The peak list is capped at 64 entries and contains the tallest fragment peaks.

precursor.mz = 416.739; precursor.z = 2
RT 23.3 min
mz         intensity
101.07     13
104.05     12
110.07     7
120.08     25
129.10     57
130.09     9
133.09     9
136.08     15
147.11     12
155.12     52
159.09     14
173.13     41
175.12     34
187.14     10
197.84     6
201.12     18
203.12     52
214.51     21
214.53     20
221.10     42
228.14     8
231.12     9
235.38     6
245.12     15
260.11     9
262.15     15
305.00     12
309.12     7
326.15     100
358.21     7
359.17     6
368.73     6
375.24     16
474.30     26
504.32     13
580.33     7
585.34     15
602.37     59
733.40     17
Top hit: VMQVLSR - secure, 98%
Modifications: none
Chemical formula: C35H65N11O10S
Calculated monoisotopic mass: 831.4637 Da
Share of listed intensity explained: 36%
Cleavages seen: 6 of 6
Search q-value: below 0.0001
Residues whose order the peaks leave open: none
Explained peaks:
101.07 → imm. Q
104.05 → imm. M
175.12 → y1
203.12 → a2
231.12 → b2
245.12 → y2-NH3
262.15 → y2
358.21 → y3-NH3
359.17 → b3
375.24 → y3
474.30 → y4
585.34 → y5-NH3
602.37 → y5
733.40 → y6

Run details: Sample source (organism): Mycobacterium tuberculosis. Proteogenomic and multi-omics characterisation of Mycobacterium tuberculosis strain RUS_B0, a representative of the Beijing B0/W148 cluster, compared with reference strain H37Rv. Label-free proteomics of cultured cells was combined with genome and RNA-seq data to find expression differences, correct gene start sites and identify new genes; the H37Rv proteome came from a separate dataset. Sample details: material: cells; medium: Middlebrook 7H9 with OADC; extract: whole-cell lysate, in-gel trypsin digest. Digest: trypsin. Run on Q Exactive.